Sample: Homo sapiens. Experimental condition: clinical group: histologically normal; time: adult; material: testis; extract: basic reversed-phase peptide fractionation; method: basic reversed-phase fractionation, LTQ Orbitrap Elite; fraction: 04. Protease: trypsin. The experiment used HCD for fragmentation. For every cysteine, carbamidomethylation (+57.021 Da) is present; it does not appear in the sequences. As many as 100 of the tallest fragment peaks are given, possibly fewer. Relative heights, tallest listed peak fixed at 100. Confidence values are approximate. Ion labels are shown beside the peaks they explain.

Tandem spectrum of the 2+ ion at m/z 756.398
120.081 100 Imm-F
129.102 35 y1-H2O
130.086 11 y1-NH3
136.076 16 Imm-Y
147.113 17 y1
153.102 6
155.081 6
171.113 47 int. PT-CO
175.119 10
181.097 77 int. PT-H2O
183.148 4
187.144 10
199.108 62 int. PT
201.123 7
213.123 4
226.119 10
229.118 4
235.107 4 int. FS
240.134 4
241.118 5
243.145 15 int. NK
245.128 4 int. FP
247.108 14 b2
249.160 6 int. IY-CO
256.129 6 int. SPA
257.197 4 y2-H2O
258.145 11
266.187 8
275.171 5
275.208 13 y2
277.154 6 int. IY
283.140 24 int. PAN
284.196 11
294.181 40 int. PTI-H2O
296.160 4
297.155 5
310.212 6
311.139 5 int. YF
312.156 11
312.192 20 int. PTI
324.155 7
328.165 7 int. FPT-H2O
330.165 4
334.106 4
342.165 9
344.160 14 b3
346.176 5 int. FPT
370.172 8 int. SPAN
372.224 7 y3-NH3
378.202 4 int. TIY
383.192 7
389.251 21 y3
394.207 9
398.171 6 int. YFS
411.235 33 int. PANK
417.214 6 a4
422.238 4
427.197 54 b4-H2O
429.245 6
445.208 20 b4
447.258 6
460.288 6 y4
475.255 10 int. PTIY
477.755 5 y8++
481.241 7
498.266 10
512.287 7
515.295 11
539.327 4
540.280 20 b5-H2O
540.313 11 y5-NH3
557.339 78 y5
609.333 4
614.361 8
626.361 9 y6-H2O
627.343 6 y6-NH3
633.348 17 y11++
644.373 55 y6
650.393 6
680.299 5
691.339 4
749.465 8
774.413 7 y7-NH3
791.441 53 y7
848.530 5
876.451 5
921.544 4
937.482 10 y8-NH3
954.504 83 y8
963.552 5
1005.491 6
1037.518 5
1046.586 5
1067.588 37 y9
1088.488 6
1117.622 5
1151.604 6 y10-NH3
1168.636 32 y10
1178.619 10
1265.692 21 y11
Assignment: (ac)-GFPTIYFSPANKK
Match probability: 99%
Competing matches: none
Monoisotopic mass: 1510.7820 Da | Bonds covered: 11 of 12 | Measured neutral mass: 1510.781 Da